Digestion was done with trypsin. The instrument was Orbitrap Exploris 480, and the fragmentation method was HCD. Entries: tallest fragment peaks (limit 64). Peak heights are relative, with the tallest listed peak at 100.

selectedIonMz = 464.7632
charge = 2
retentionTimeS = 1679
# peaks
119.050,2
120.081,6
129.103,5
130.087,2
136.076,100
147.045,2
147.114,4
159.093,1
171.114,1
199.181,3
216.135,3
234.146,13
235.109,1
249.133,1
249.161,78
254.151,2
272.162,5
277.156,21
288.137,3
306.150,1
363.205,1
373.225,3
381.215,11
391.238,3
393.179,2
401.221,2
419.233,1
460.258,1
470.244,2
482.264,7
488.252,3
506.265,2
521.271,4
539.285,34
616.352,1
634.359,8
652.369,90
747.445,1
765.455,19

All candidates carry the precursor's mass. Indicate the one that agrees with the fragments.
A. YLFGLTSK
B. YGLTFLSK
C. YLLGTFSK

Candidate C: YLLGTFSK.

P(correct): 99%
Fragment assignments:
| m/z | ion |
|---|---|
| 120.081 | imm(F) |
| 129.103 | y1-18 |
| 130.087 | y1-17 |
| 136.076 | imm(Y) |
| 147.114 | y1 |
| 171.114 | LG internal |
| 216.135 | y2-18 |
| 234.146 | y2 |
| 235.109 | FS internal |
| 249.161 | a2 |
| 254.151 | LGT-18 internal |
| 272.162 | LGT internal |
| 277.156 | b2 |
| 363.205 | y3-18 |
| 381.215 | y3 |
| 393.179 | GTFS internal |
| 419.233 | LGTF internal |
| 482.264 | y4 |
| 521.271 | y5-18 |
| 539.285 | y5 |
| 634.359 | y6-18 |
| 652.369 | y6 |
| 747.445 | y7-18 |
| 765.455 | y7 |